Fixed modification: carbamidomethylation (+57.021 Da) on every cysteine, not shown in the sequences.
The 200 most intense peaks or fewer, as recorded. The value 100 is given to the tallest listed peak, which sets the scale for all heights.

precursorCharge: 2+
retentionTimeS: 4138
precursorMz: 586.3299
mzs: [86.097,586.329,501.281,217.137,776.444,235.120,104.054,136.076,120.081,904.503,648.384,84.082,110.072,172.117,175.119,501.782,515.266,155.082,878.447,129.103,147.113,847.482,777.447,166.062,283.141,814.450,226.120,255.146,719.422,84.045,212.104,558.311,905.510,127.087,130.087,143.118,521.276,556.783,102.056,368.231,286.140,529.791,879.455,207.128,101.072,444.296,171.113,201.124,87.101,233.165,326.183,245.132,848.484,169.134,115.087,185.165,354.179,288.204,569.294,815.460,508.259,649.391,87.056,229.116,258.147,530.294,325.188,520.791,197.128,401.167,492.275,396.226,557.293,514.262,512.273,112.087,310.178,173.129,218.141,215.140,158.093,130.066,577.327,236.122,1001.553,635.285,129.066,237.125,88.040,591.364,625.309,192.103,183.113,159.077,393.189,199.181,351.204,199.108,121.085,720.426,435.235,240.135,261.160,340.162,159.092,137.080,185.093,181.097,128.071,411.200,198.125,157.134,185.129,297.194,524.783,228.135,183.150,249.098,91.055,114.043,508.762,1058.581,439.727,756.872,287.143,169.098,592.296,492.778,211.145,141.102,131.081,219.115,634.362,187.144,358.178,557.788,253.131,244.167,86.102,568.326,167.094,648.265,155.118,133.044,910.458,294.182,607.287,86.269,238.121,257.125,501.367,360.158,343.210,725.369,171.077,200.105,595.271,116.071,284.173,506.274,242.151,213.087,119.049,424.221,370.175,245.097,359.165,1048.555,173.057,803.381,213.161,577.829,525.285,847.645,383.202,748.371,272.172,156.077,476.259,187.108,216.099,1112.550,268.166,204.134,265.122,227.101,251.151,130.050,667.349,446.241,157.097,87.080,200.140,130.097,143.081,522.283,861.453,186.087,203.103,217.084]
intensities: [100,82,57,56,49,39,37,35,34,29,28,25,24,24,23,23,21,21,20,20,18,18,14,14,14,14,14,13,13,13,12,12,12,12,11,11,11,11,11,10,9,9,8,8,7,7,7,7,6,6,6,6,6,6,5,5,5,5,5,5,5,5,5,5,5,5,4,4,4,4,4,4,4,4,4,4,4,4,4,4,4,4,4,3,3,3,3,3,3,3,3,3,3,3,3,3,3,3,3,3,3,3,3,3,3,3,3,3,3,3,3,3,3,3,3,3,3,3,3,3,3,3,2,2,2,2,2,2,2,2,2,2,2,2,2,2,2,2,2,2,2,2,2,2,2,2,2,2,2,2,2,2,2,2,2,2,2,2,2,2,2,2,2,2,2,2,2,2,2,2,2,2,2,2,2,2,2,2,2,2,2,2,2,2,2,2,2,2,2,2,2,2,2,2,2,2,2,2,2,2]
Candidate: LGPGAGAGFGVLR (prob. 0.90)
Mods: none
Calculated monoisotopic mass: 1170.6509 Da
Explained intensity: 38%
Backbone bonds with an ion: 11 of 12
From protein: PHD finger protein 23 (PHF23, Q9BUL5)
Protein positions: 188-200
Precursor neutral mass: 1170.645 Da
Residues whose order the peaks leave open: G10-V11
Fragment matches:
imm. L/I	86.097
y11²⁺	501.281
y8	776.444
imm. F	120.081
y10	904.503
y6	648.384
y1	175.119
y11²⁺ iso1	501.782
y9	847.482
y8 iso1	777.447
int(GPGA)	283.141
int(PGA)	226.120
y7	719.422
int(GPG)	212.104
y10 iso1	905.510
a2	143.118
y12-NH3²⁺	521.276
a5	368.231
y12²⁺	529.791
y4	444.296
b2	171.113
y9 iso1	848.484
int(PGAGA)	354.179
y2	288.204
y6 iso1	649.391
y12²⁺ iso1	530.294
b4	325.188
b5	396.226
imm. R-NH3	112.087
y1-NH3	158.093
precursor-H2O²⁺	577.327
y11	1001.553
y5	591.364
imm. F iso1	121.085
y7 iso1	720.426
b6-H2O	435.235
int(PGAGAG)	411.200
a4	297.194
y12	1058.581
int(GAGA)	257.125
int(AGA)	200.105
b7-H2O	506.274
precursor-H2O²⁺ iso1	577.829
b3	268.166
int(GAG)	186.087
Apparently also in the isolation window: MLDGLDPHPM[Oxidation]LPNYK (3+, m/z 586.28): y1 147.113, b2 245.132, y2 310.178, b3 360.158, y3 424.221, y5 634.362, y7 878.447

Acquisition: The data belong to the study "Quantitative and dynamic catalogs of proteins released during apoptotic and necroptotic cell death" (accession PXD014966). Origin (species): Homo sapiens. Experimental condition: time: 7 h; method: label-free. Enzyme: trypsin. Frag. method: HCD.